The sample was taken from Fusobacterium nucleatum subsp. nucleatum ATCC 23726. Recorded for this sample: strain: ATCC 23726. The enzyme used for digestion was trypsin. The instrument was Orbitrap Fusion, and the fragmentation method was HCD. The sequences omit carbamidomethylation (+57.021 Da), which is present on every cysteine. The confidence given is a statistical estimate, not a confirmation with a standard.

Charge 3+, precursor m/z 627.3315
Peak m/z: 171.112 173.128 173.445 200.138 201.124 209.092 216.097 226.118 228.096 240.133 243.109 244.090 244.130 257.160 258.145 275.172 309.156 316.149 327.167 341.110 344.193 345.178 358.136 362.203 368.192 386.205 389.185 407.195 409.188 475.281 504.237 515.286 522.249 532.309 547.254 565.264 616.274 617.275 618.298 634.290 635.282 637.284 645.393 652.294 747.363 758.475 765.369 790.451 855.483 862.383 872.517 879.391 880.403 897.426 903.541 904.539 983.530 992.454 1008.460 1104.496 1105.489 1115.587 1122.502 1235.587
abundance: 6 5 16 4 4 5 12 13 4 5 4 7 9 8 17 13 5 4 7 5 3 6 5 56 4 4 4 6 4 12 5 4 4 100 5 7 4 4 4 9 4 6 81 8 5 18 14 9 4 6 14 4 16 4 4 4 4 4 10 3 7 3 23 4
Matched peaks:
m/z 532.309: y5
m/z 645.393: y6
m/z 362.203: y3
m/z 1122.502: b10
m/z 758.475: y7
m/z 258.145: y2-NH3
m/z 880.403: b8
m/z 765.369: b7
m/z 872.517: y8
m/z 275.172: y2
m/z 226.118: b2-H2O
m/z 475.281: y4
m/z 216.097: internal-SQ
m/z 1008.460: b9
m/z 634.290: b6-H2O
m/z 244.130: b2
m/z 257.160: y2-H2O
m/z 652.294: b6
m/z 1105.489: b10-NH3
m/z 565.264: b5
m/z 407.195: b3
m/z 171.112: internal-LG
m/z 345.178: y3-NH3
m/z 862.383: b8-H2O
m/z 358.136: internal-DQN
m/z 173.128: internal-SL-CO
m/z 547.254: b5-H2O
m/z 747.363: b7-H2O
m/z 243.109: internal-QN
m/z 201.124: internal-SL
m/z 1235.587: b11
m/z 386.205: internal-GISQ
m/z 389.185: b3-H2O
m/z 515.286: y5-NH3
m/z 316.149: internal-SLD
m/z 618.298: b11^2+
m/z 855.483: y8-NH3
m/z 1104.496: b10-H2O
m/z 344.193: y3-H2O
Proposed sequence: DKYGTSLDQNLLGISQK 0.99
Modified residues: none; Molecular formula: C81H134N22O29; Calculated monoisotopic mass: 1878.9687 Da; Mass error: +2.1 ppm; From protein: SH3b domain-containing protein (HMPREF0397_0745, D5RC10); Protein positions: 180-196; Species: Fusobacterium nucleatum; Measured neutral mass: 1878.973 Da; Order not shown by the fragments: D1-K2, G4-T5, Q16-K17